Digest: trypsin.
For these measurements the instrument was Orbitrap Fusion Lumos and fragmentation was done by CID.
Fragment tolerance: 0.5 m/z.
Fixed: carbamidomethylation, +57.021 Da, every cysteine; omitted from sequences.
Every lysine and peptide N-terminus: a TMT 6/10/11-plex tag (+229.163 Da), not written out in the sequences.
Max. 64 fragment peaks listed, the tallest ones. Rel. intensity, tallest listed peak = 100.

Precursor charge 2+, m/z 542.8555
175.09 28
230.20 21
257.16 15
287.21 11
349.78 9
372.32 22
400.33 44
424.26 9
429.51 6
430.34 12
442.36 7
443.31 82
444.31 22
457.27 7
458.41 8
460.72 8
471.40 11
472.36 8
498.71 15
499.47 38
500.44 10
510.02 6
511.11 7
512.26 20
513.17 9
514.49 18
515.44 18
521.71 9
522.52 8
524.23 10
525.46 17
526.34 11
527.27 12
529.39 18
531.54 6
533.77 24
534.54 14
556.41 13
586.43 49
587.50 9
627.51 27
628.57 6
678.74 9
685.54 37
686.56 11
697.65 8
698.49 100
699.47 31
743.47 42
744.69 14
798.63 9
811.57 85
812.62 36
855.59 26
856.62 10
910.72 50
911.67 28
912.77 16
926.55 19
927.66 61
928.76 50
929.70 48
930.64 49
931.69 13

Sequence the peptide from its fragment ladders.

From precursor m/z 542.8555 and charge 2+, the neutral mass comes to 1083.696 Da.

Beginning at water plus a proton (19.018), read the y ions from the C-terminus:
y1 175.09: +156.07 = R
y? 458.41: +283.32 = maybe P + W; order not shown
y? 529.39: +70.98 = A
y? 586.43: +57.04 = G
y? 685.54: +99.11 = V
y? 798.63: +113.09 = L/I
MH+ exceeds the last y ion by 286.07, corresponding to G with the terminal +229.16

Series: b; read from: N-terminus; start: a proton (1.007):
b1 287.21: +286.20 = G with the terminal +229.16
b2 400.33: +113.12 = L/I
b3 499.47: +99.14 = V
b4 556.41: +56.94 = G
b5 627.51: +71.10 = A
b6 698.49: +70.98 = A
b7 811.57: +113.08 = L/I
b8 910.72: +99.15 = V
Subtract the last b ion from the whole peptide (MH+, less water): 155.97 = R

The spectrum matches GLVGAAIVR, whose calculated mass is 1083.697 Da. Note that the steps do not separate L from I.

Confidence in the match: high
Matched peaks: y1 175.09, y4 458.41, y5 529.39, y6 586.43, y7 685.54, y8 798.63, b1 287.21, b2 400.33, b3 499.47, b4 556.41, b5 627.51, b6 698.49, b7 811.57, b8 910.72, a2 372.32, a3 471.40, parent-18^2 533.77, b3 iso1 500.44, y6 iso1 587.50, b5 iso1 628.57, y7 iso1 686.56, b6 iso1 699.47, b7 iso1 812.62, b8 iso1 911.67